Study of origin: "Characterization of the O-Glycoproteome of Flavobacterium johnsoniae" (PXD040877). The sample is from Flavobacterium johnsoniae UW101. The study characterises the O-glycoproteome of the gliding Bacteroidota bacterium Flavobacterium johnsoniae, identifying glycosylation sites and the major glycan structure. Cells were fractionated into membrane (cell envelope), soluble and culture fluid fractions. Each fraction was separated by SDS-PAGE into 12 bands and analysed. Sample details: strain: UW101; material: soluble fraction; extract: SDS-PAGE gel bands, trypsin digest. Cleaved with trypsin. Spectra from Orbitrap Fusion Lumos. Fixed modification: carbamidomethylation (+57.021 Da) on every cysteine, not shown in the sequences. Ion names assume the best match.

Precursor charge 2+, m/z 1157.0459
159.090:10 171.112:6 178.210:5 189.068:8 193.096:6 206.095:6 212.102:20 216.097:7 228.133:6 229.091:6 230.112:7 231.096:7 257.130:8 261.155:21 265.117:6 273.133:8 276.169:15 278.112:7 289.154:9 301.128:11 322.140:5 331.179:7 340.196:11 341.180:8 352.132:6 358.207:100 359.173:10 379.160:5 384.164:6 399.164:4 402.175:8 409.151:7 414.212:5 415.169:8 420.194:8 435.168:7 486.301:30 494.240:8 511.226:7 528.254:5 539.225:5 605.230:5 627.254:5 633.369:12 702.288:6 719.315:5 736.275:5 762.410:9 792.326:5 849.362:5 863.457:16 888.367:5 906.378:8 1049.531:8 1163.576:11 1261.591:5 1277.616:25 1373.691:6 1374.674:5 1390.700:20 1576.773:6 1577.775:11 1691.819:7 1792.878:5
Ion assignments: y3 at 358.21, y4 at 486.30, y10 at 1277.62, y2 at 261.16, y11 at 1390.70, internal PN at 212.10, y7 at 863.46, internal FK at 276.17, y5 at 633.37, y3-H2O at 340.20, internal NW at 301.13, y9 at 1163.58, y12 M+1 at 1577.78, b4 at 359.17, Imm-W at 159.09, y6 at 762.41, internal MG at 189.07, b8-NH3 at 906.38, internal NNW at 415.17, internal NW-CO at 273.13, y8 at 1049.53, internal TNW at 402.18, y3-NH3 at 341.18, a4 at 331.18, internal TE at 231.10, internal TN at 216.10, b2 at 171.11, internal TNW-H2O at 384.16, y12 at 1576.77, internal NN at 229.09, internal LN at 228.13, internal MGY at 352.13, internal YT at 265.12, internal NWL at 414.21, internal YTN at 379.16, internal NWLN at 528.25, internal GYT at 322.14, b7-H2O at 719.32
Plausible peptides:
1) GIMGYTNWLNNWTEFKPNK, 90%
Modified residues: none
Calculated monoisotopic mass: 2312.1048 Da
Precursor mass error: -11.9 ppm
Protein match: T9SS C-terminal target domain-containing protein (Fjoh_0983, A5FL97)
Protein positions: 24-42
Neutral mass: 2312.077 Da
Residues the ladder does not order: G1-I2, M3-G4, Y5-N7, N18-K19